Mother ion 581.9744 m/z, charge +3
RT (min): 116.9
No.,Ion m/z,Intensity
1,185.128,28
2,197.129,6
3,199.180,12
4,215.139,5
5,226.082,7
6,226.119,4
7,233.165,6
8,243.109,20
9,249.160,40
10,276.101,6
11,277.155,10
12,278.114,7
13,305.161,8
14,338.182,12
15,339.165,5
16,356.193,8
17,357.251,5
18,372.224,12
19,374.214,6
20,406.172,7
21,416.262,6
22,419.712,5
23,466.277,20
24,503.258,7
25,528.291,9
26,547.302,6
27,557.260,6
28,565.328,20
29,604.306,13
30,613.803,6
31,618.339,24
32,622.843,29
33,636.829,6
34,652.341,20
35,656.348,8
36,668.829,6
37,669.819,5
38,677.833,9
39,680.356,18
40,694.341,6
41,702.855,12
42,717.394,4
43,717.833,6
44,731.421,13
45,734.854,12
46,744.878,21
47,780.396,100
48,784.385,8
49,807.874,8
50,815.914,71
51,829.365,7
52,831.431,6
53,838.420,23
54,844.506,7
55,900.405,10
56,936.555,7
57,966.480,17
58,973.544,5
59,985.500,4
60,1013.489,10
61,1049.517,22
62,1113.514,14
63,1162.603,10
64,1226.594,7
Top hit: LAAEDDRELIAMQLR, probability 0.99
PTMs: none
Elemental formula: C73H126N22O25S
Bond coverage: 12 of 14
Source protein: Cell division protein FtsZ (ftsZ, Q8KGD8)
Position in protein: 86-100
Species: Chlorobaculum tepidum
Order not fixed by the main ion series: Q13-R15
Peak annotations: [(185.128, "b2+"), (416.262, "y3+"), (547.302, "y4+"), (565.328, "y9++"), (618.339, "y5+"), (622.843, "y10++"), (680.356, "y11++"), (731.421, "y6+"), (744.878, "y12++"), (780.396, "y13++"), (815.914, "y14++"), (844.506, "y7+"), (900.405, "b8+"), (973.544, "y8+"), (985.500, "a9+"), (1013.489, "b9+")]
Likely also present: IYNQLM[Oxidation]QWADKYR (3+, m/z 582.29): b2+ 277.155, y2+ 338.182, y3+ 466.277, y5+ 652.341, y6+ 838.420, y7+ 966.480, y8+ 1113.514, y9+ 1226.594

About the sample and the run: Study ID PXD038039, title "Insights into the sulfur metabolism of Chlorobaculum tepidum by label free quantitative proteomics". Material from Chlorobaculum tepidum TLS was analysed. Sample conditions: material: whole cell lysate; time: 40 hours post incubation. Digestion protease: trypsin. Fragmentation used: HCD.